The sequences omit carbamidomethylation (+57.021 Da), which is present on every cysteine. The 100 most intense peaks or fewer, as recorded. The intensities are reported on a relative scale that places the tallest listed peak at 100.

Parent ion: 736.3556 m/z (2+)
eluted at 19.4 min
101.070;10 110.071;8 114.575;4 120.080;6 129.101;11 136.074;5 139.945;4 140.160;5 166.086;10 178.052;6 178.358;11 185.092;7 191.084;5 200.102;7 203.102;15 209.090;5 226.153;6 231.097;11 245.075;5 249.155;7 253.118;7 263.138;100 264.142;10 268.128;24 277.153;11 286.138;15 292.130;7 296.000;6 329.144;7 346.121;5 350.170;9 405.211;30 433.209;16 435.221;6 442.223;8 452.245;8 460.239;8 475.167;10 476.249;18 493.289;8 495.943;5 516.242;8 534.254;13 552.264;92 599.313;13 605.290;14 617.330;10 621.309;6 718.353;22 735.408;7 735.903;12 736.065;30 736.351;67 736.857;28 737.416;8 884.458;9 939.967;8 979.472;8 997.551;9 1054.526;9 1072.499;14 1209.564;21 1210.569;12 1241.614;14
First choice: TEDELQDKIHPF
Confidence: 0.99
Alternatives: none close
Mods: none
Molecular formula: C65H98N16O23
Monoisotopic mass: 1470.6991 Da
Error: -1.6 ppm
Explained intensity: 42%
Precursor neutral mass: 1470.697 Da
Cleavage: one end was not made by the enzyme
Ion assignments: 166.086 -> y(1)+ | 263.138 -> y(2)+ | 884.458 -> y(7)+ | 997.551 -> y(8)+ | 1241.614 -> y(10)+ | 621.309 -> y(10)++ | 231.097 -> b(2)+ | 346.121 -> b(3)+ | 475.167 -> b(4)+ | 1072.499 -> b(9)+ | 1209.564 -> b(10)+ | 605.290 -> b(10)++ | 203.102 -> a(2)+ | 736.351 -> parent++ | 101.070 -> immonium Q | 110.071 -> immonium H | 120.080 -> immonium F | 264.142 -> y(2)+ isotope | 736.857 -> parent++ isotope | 1210.569 -> b(10)+ isotope

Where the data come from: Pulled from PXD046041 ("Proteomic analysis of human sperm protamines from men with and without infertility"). Taxon: Homo sapiens. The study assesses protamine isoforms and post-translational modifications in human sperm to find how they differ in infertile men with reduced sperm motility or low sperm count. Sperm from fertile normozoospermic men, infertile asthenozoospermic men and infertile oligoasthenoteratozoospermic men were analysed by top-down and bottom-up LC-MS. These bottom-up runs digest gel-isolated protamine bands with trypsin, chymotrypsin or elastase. Sample conditions: material: sperm; extract: acid-extracted protamines, gel bands of protamine 1 and 2. The proteins underwent chymotrypsin digestion. Recorded on Orbitrap Fusion Lumos.